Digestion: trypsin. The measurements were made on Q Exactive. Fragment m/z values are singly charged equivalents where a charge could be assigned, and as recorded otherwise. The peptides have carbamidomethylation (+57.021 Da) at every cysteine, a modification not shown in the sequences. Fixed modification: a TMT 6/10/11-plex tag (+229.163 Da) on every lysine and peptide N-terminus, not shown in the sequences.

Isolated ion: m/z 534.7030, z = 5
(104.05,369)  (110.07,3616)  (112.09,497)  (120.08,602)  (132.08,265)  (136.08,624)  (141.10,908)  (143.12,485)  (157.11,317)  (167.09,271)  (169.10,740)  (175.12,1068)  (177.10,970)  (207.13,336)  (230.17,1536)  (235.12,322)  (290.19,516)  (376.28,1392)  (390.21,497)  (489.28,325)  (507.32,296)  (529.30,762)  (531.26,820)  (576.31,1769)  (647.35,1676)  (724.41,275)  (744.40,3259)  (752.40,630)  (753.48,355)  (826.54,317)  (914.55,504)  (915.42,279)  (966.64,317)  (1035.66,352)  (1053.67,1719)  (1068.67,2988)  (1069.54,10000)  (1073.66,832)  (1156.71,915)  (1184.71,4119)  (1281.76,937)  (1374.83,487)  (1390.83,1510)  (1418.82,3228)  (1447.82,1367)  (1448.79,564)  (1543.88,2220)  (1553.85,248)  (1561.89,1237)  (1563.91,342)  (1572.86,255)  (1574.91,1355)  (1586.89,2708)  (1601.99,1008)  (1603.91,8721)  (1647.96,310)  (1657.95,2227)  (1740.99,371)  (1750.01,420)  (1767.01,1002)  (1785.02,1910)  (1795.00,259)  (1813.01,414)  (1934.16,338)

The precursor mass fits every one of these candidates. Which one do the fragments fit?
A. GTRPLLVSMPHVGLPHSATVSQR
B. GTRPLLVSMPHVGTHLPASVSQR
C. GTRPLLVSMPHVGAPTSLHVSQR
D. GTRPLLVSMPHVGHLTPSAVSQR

Choice B, GTRPLLVSMPHVGTHLPASVSQR.

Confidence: very high, 99%
Peak identities: y1 (175.12) | y3 (390.21) | y4 (489.28) | y5 (576.31) | y6 (647.35) | y7 (744.40) | b7 (966.64) | b8 (1053.67) | b9 (1184.71) | b10 (1281.76) | b11 (1418.82) | b13 (1574.91) | b15 (1813.01) | y1-H2O (157.11) | b8-H2O (1035.66) | b14-H2O (1657.95) | b15-H2O (1795.00) | a9 (1156.71) | a11 (1390.83) | a15 (1785.02) | imm(M) (104.05) | imm(H) (110.07) | imm(R-NH3) (112.09) | intact tag (230.17)